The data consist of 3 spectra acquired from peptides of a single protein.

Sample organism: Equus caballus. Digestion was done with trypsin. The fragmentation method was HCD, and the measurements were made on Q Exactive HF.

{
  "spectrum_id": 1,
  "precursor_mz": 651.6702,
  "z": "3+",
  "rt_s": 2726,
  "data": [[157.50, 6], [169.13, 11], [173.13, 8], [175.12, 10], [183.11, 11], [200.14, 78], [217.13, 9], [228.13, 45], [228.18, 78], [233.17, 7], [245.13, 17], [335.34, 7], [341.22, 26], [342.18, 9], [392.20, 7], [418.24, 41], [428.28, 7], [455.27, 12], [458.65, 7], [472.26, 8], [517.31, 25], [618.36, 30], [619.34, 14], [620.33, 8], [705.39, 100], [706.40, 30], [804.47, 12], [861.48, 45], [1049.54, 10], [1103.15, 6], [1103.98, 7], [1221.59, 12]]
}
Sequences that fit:
- NIIMFLGDGMGVSTVTAAR (confidence 0.99)
Annotated peaks: y1 +R (175.12) | y4 +TAA (418.24) | y5 +V (517.31) | y6 +T (618.36) | y7 +S (705.39) | y8 +V (804.47) | y9 +G (861.48) | y11 +GM (1049.54) | y13 +GD (1221.59) | b2 +NI (228.13) | b3 +I (341.22) | b4 +M (472.26) | a2 (200.14) | int(IM-CO) (217.13) | int(IM) (245.13) | int(IMF) (392.20)

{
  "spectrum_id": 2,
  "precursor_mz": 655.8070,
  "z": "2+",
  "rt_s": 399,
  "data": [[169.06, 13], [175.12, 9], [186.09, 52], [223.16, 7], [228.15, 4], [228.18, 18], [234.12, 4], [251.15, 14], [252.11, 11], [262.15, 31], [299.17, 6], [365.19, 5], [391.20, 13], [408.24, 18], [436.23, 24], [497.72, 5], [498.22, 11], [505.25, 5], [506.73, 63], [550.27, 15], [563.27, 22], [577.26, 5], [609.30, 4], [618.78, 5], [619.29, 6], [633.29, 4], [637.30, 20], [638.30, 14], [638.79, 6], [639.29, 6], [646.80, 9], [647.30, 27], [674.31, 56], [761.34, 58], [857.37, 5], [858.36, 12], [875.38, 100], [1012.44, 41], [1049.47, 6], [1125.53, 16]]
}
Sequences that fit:
- GQLHNSPGEESR (confidence 0.99)
Annotated peaks: y1 +R (175.12) | y2 +S (262.15) | y3 +E (391.20) | y5 +GE (577.26) | y6 +P (674.31) | y7 +S (761.34) | y8 +N (875.38) | y9 +H (1012.44) | y9++ (506.73) | y10 +L (1125.53) | y10++ (563.27) | b2 +GQ (186.09) | b3 +L (299.17) | b4 +H (436.23) | b5 +N (550.27) | b6 +S (637.30) | b10 (1049.47) | y8-H2O (857.37) | y8-NH3 (858.36) | y9-H2O++ (497.72) | y9-NH3++ (498.22) | y11-NH3++ (618.78) | b2-NH3 (169.06) | b6-H2O (619.29) | a4 (408.24) | parent-H2O++ (646.80) | parent-NH3++ (647.30) | int(LH-CO) (223.16) | int(LH) (251.15) | int(HN) (252.11) | int(LHN) (365.19)

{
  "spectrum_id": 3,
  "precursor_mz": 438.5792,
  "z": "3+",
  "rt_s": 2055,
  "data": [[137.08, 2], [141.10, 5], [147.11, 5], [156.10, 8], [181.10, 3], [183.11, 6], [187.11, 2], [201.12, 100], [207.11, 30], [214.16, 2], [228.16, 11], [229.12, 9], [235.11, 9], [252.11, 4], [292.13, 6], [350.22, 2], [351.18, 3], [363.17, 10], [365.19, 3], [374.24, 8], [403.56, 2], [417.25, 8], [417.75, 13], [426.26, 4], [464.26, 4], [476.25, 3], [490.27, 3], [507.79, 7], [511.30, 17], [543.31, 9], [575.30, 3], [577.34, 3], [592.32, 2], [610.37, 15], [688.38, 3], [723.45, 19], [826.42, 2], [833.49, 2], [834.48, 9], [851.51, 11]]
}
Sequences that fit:
- DIAYQLVHNIK (confidence 0.99)
Annotated peaks: y1 +K (147.11) | y3 +NI (374.24) | y4 +H (511.30) | y5 +V (610.37) | y6 +L (723.45) | y7 +Q (851.51) | y7++ (426.26) | y8++ +Y (507.79) | y9++ +A (543.31) | b2 +DI (229.12) | y7-NH3 (834.48) | y7-NH3++ (417.75) | a2 (201.12) | int(AY-CO) (207.11) | int(AY) (235.11) | int(HN) (252.11) | int(YQ) (292.13) | int(LVH) (350.22) | int(VHN) (351.18) | int(AYQ) (363.17) | int(HNI) (365.19) | int(LVHN) (464.26) | int(IAYQ) (476.25)

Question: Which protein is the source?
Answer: Alkaline phosphatase (ALPL, A0A3Q2GYF5).

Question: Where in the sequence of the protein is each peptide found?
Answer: NIIMFLGDGMGVSTVTAAR (138-156), GQLHNSPGEESR (160-171), DIAYQLVHNIK (288-298).

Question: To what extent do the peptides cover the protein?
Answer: Residues covered: 42; residues in the protein: 609; coverage: 7%.